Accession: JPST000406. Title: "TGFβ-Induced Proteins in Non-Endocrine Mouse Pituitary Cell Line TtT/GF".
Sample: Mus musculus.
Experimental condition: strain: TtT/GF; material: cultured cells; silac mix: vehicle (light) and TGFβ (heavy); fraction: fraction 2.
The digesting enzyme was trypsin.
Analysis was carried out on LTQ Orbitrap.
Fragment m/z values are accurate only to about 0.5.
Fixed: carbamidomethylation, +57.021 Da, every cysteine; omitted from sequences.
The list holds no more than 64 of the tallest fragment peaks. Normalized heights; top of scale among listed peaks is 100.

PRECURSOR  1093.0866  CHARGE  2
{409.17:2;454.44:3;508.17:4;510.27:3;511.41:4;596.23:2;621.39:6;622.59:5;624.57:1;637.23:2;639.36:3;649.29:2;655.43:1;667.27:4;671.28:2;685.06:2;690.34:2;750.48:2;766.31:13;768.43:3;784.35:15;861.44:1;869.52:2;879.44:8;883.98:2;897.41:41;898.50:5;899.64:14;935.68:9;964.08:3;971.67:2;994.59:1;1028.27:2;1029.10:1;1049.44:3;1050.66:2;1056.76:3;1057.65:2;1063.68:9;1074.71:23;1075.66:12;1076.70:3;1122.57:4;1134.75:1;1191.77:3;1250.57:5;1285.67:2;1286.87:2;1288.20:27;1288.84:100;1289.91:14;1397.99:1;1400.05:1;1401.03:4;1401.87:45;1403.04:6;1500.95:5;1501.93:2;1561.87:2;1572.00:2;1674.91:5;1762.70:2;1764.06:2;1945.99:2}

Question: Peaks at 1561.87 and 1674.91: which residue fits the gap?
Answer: gap=113.04; residue=leucine or isoleucine (L/I); residue mass=113.08

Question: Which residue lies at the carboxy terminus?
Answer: K = lysine.

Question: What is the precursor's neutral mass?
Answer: (m/z − 1.00728) × 2 = 2184.159 Da.

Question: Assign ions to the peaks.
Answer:
mz,ion
511.41,y5
935.68,y9
1063.68,y10
1191.77,y12
1288.84,y13
1401.87,y14
1500.95,y15
1572.00,y16
899.64,y18²⁺
964.08,y19²⁺
784.35,b7
897.41,b8
1122.57,b11
1250.57,b12
1561.87,b15
1674.91,b16
596.23,b5-H2O
667.27,b6-H2O
766.31,b7-H2O
879.44,b8-H2O
898.50,b8 isotope
1289.91,y13 isotope
1403.04,y14 isotope
1501.93,y15 isotope

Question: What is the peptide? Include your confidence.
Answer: EEEPEAVLPGAQPTLISAISK(+6.02), very high, 99%

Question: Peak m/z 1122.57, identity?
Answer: m/z 1122.57 is identified as b11, representing the first 11 residues (EEEPEAVLPGA), charge 1+.

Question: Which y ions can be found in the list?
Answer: y5, y9, y10, y12, y13, y14, y15, y16, y18 and y19.

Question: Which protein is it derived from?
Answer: Fatty acid synthase (Fasn, P19096), residues 1851 to 1871.

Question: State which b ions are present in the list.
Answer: b7, b8, b11, b12, b15 and b16.